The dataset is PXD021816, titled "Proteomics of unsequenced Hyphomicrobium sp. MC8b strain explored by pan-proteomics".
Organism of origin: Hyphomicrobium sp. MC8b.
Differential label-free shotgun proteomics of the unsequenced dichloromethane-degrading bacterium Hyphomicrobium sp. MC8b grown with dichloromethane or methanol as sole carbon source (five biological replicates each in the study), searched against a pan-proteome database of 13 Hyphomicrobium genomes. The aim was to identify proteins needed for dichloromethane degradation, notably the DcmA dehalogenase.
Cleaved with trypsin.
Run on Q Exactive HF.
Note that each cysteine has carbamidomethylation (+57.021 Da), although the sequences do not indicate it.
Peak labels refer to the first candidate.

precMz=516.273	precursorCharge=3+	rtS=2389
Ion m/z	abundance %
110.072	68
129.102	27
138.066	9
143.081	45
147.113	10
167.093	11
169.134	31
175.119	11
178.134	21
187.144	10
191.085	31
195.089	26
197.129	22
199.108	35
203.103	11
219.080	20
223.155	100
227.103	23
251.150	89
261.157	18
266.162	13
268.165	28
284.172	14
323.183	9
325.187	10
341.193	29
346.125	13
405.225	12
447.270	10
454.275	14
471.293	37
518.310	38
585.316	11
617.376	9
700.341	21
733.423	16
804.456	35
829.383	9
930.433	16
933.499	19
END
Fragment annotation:
m/z 110.072: Imm-H
m/z 129.102: y1-H2O+
m/z 147.113: y1+
m/z 167.093: int(GH-CO)
m/z 169.134: int(PV-CO)
m/z 195.089: int(GH)
m/z 197.129: int(PV)
m/z 223.155: a2+
m/z 251.150: b2+
m/z 266.162: y2-H2O+
m/z 268.165: int(PVA)
m/z 284.172: y2+
m/z 323.183: y3-H2O+
m/z 341.193: y3+
m/z 346.125: int(TED)
m/z 447.270: b4+
m/z 454.275: y4+
m/z 518.310: b5+
m/z 585.316: y5+
m/z 617.376: b6+
m/z 700.341: y6+
m/z 829.383: y7+
m/z 930.433: y8+
Peptide call: HIPVAVTEDMIGHK (0.99)
Chemical formula: C68H111N19O20S | Matched intensity: 63% | Cleavages seen: 11 of 13 | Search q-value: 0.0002 | Observed mass: 1545.797 Da | Order not fixed by the main ion series: H1-I2, P3-V4